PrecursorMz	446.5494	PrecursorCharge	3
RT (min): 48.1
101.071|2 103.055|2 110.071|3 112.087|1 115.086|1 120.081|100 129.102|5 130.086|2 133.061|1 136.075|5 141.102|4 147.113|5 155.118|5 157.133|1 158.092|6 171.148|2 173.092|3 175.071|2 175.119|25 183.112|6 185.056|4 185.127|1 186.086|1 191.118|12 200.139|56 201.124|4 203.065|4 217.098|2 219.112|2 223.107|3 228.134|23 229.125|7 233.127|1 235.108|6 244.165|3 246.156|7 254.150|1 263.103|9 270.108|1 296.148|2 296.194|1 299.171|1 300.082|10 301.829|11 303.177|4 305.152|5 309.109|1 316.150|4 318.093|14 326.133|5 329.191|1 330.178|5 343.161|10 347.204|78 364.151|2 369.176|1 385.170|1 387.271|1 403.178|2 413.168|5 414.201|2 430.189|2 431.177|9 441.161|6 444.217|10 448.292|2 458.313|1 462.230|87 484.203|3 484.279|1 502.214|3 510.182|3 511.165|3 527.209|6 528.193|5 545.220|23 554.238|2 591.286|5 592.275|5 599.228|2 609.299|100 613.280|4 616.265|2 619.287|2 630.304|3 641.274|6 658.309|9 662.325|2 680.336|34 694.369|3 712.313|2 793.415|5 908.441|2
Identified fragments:
175.119	y1 +R
246.156	y2 +A
347.204	y3 +T
462.230	y4 +D
609.299	y5 +F
305.152	y5(2+)
680.336	y6 +A
793.415	y7 +L
908.441	y8 +D
228.134	b2 +NI
343.161	b3 +D
430.189	b4 +S
545.220	b5 +D
658.309	b6 +L
158.092	y1-17
329.191	y3-18
330.178	y3-17
444.217	y4-18
223.107	y4-17(2+)
591.286	y5-18
592.275	y5-17
296.148	y5-18(2+)
662.325	y6-18
326.133	b3-17
413.168	b4-17
527.209	b5-18
528.193	b5-17
641.274	b6-17
712.313	b7-17
200.139	a2
157.133	internal LA-28
173.092	internal TA
175.071	internal DS-28
185.056	internal DS-18
185.127	internal LA
191.118	internal AF-28
203.065	internal DS
219.112	internal AF
235.108	internal FD-28
263.103	internal FD
300.082	internal DSD-18
316.150	internal IDS
318.093	internal DSD
364.151	internal FDT
431.177	internal IDSD
112.087	Imm-R-17
120.081	Imm-F
Sequences that fit:
1. NIDSDLAFDTAR: 99%
Modified residues: none; Chemical formula: C56H88N16O22; Monoisotopic mass: 1336.6259 Da; Error: +0.3 ppm; Matched intensity: 85%; Backbone bonds with an ion: 10 of 11; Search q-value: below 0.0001; Protein match: 2-methylcitrate dehydratase (SMACR_01359, A0A8S8ZW27); Organism: Sordaria macrospora

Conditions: Source species: Sordaria macrospora. Proteolytic enzyme: trypsin.